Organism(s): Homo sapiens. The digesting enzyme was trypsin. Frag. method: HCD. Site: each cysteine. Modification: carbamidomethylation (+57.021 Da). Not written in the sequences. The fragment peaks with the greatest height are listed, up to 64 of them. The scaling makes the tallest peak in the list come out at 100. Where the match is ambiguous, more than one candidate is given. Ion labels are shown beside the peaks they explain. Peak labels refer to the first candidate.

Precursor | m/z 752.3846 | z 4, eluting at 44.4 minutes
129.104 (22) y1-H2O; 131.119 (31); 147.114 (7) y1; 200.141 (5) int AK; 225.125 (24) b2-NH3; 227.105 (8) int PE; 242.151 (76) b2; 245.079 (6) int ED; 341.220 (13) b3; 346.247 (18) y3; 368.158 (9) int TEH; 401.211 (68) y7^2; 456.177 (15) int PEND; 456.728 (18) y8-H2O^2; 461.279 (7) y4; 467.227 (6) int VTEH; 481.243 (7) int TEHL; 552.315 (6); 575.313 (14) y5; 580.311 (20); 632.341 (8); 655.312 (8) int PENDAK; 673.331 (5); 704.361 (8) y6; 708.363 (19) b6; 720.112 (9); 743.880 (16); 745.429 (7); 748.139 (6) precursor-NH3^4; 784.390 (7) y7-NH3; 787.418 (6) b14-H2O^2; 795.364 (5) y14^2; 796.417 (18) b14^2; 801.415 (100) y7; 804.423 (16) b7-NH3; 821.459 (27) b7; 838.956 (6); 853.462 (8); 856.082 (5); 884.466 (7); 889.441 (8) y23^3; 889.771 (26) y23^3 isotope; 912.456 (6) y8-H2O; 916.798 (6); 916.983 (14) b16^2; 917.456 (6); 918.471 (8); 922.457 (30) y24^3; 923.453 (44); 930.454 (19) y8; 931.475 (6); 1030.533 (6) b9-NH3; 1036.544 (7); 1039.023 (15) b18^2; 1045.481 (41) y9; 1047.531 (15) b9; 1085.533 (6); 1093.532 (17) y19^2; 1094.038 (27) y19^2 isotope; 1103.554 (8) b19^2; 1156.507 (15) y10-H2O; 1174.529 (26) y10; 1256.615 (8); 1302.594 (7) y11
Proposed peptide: LQVTEHLPEKIESSLQEDEPENDAKK (prob. 0.99)
Calculated mass: 3005.4829 Da; Explained intensity: 79%; Bonds covered: 17 of 25; Source protein: Complex I assembly factor TIMMDC1, mitochondrial (TIMMDC1, Q9NPL8); Organism: Homo sapiens; Precursor neutral mass: 3005.509 Da; Stretches of unproven order: L1-Q2, T4-H6, P8-E9, K10-E12, A24-K25